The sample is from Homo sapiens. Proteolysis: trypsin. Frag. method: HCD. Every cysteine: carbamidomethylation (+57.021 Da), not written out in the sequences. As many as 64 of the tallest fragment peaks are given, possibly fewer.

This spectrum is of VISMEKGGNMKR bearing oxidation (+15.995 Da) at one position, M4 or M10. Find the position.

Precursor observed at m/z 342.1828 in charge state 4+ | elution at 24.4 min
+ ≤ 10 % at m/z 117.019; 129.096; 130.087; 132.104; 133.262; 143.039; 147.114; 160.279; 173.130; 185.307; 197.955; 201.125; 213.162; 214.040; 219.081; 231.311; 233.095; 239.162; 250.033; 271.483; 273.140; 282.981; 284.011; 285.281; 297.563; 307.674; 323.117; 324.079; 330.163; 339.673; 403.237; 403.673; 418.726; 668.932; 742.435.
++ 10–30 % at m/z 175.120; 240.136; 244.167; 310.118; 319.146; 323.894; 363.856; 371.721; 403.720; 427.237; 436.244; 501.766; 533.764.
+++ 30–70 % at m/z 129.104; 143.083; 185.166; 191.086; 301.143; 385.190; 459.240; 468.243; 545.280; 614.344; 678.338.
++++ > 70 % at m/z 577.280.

M10 fits y7++ at 403.720, y8++ at 468.243 and y6 at 678.338; the alternative, M4, fails to. Result: site M10, VISMEKGGNM(+15.99)KR.

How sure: 0.99
Ion assignments:
* 175.12 = y1
* 185.17 = a2
* 213.16 = b2
* 307.67 = y6-CH4SO++
* 339.67 = y6++
* 371.72 = y7-CH4SO++
* 385.19 = y10+++
* 403.72 = y7++
* 436.24 = y8-CH4SO++
* 459.24 = y8-H2O++
* 468.24 = y8++
* 501.77 = y9-CH4SO++
* 533.76 = y9++
* 545.28 = y10-CH4SO++
* 577.28 = y10++
* 614.34 = y6-CH4SO
* 678.34 = y6
* 742.44 = y7-CH4SO